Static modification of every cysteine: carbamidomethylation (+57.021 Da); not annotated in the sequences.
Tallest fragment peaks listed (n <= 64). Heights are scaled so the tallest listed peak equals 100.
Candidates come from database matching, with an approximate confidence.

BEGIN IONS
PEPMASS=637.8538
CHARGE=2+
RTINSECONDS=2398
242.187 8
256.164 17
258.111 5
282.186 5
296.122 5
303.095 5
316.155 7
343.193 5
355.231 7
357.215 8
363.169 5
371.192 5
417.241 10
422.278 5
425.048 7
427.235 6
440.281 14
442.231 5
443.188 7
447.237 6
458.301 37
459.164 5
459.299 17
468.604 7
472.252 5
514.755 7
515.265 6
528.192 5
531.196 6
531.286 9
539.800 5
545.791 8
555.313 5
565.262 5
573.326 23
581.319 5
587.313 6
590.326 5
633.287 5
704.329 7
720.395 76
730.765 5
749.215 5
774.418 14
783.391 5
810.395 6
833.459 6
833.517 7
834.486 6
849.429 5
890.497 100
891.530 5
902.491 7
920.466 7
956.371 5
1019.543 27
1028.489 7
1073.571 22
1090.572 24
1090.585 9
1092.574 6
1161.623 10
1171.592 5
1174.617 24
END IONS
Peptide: LAAEGLFDPTLK
Assignment confidence: almost certain, 99%
Mods: none
Precursor mass error: +1.0 ppm
Intensity explained: 57%
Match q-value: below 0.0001
Protein: Exodeoxyribonuclease 7 large subunit (xseA, Q578P4)
Location: 129-140
Organism: Brucella abortus
Measured neutral mass: 1273.693 Da
Order not shown by the fragments: P9-K12
Ions assigned: 890.497 = y8, 720.395 = y6, 458.301 = y4, 1019.543 = y9, 1090.572 = y10, 573.326 = y5, 1073.571 = y10-NH3, 256.164 = b3, 440.281 = y4-H2O, 417.241 = y7 2+, 1161.623 = y11, 545.791 = y10 2+, 242.187 = y2-H2O, 555.313 = b6, 581.319 = y11 2+, 258.111 = int AEG, 371.192 = int AEGL, 442.231 = b5

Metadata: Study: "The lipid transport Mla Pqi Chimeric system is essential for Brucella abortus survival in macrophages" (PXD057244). Taxonomy: Brucella abortus. The study characterises Mpc, a lipid transport complex with homology to the Mla and Pqi systems, in Brucella abortus, looking at its roles in envelope stress tolerance, macrophage survival and outer membrane vesicle lipid composition. This proteomics dataset is a Strep-tag pull-down of MpcA from a strain carrying chromosomal MpcA-StrepTag, used to identify its interaction partners. The sample: material: cell lysate; extract: Strep-tag affinity pull-down of MpcA (MagStrep XT beads). Cleavage enzyme: trypsin. The experiment used timsTOF Pro as its mass spectrometer.